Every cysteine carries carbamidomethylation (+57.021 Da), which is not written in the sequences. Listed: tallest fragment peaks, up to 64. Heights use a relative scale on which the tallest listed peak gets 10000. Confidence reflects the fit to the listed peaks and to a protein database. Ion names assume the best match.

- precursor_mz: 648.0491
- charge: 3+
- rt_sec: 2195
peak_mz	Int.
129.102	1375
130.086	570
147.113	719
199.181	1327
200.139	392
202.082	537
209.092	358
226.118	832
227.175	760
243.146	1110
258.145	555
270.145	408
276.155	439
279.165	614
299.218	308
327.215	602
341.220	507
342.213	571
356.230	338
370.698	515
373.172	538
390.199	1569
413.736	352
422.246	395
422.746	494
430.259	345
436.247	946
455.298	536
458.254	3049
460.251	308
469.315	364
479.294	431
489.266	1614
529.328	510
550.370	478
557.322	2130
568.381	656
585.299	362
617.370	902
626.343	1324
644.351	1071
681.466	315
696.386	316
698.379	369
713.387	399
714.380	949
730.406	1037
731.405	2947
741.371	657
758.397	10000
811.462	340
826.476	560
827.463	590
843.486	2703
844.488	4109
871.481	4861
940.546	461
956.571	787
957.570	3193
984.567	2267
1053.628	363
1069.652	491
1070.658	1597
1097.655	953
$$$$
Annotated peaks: 147.113 y1 +K; 276.155 y2 +E; 390.199 y3 +N; 489.266 y4 +V; 731.405 y6 +NK; 844.488 y7 +I; 422.746 y7++; 957.570 y8 +L; 479.294 y8++; 1070.658 y9 +L; 327.215 b3 +RAV; 458.254 b4 +M; 557.322 b5 +V; 279.165 b5++; 644.351 b6 +S; 758.397 b7 +N; 871.481 b8 +I; 436.247 b8++; 984.567 b9 +L; 1097.655 b10 +L; 129.102 y1-H2O; 130.086 y1-NH3; 258.145 y2-H2O; 373.172 y3-NH3; 713.387 y6-H2O; 714.380 y6-NH3; 826.476 y7-H2O; 827.463 y7-NH3; 940.546 y8-NH3; 1053.628 y9-NH3; 626.343 b6-H2O; 741.371 b7-NH3; 370.698 b7-H2O++; 299.218 a3; 430.259 a4; 529.328 a5; 730.406 a7; 843.486 a8; 956.571 a9; 1069.652 a10; 199.181 int. IL-CO; 202.082 int. SN; 227.175 int. IL; 243.146 int. NK; 341.220 int. NIL; 342.213 int. NKV; 356.230 int. INK; 455.298 int. INKV; 469.315 int. LINK
Best hit: RAVMVSNILLINKVNEK with an M+1 precursor, 90%
PTMs: none; Elemental formula: C85H153N25O24S; Matched intensity: 91%; Source protein: Guanine deaminase (GDA, Q9Y2T3); Residues whose order the peaks leave open: R1-V3, N12-K13

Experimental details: Organism of origin: Homo sapiens. The sample was digested using trypsin. Note that fragmentation was by HCD.